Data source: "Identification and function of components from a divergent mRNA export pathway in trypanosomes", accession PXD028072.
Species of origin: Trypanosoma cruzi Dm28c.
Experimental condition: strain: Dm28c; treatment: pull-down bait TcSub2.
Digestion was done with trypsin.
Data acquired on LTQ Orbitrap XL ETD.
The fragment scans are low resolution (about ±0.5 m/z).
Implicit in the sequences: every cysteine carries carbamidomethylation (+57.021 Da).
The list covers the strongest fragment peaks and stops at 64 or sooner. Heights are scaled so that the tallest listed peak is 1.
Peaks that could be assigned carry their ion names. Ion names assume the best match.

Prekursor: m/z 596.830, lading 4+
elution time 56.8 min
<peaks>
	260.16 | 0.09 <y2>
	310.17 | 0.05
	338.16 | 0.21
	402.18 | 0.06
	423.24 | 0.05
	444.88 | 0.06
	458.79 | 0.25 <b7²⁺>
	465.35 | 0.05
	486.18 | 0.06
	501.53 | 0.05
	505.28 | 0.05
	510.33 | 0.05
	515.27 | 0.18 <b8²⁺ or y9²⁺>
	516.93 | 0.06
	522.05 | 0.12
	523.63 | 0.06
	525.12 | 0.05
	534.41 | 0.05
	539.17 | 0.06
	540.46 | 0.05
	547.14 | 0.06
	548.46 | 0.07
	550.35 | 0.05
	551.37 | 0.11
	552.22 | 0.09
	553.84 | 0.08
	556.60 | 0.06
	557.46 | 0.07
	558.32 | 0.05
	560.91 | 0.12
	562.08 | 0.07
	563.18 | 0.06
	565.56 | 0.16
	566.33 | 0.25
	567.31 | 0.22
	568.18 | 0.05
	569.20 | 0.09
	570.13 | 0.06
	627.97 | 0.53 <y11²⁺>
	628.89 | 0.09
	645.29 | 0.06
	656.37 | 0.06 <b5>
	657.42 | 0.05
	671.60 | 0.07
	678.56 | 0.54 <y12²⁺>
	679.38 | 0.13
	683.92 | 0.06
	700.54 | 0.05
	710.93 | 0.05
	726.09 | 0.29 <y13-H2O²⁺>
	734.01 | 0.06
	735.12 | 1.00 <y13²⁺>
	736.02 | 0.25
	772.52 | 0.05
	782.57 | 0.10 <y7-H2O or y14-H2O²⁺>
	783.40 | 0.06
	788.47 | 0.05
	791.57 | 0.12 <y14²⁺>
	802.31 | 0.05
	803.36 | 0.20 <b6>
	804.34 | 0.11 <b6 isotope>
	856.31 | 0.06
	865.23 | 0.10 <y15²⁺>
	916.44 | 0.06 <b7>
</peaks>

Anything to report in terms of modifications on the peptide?
No reportable modification.

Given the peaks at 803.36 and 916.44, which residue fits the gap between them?
Between the peaks lies a gap of 113.08, matching leucine or isoleucine (L/I), for which the residue mass is 113.08.

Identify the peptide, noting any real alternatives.
VHQYQFILTPEDINKLNAIK
Reliability: 99%

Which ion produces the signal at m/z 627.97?
Peak at m/z 627.97, assigned y11²⁺: the last 11 residues (PEDINKLNAIK), charge 2+.

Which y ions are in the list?
y2, y11, y12, y13, y14 and y15.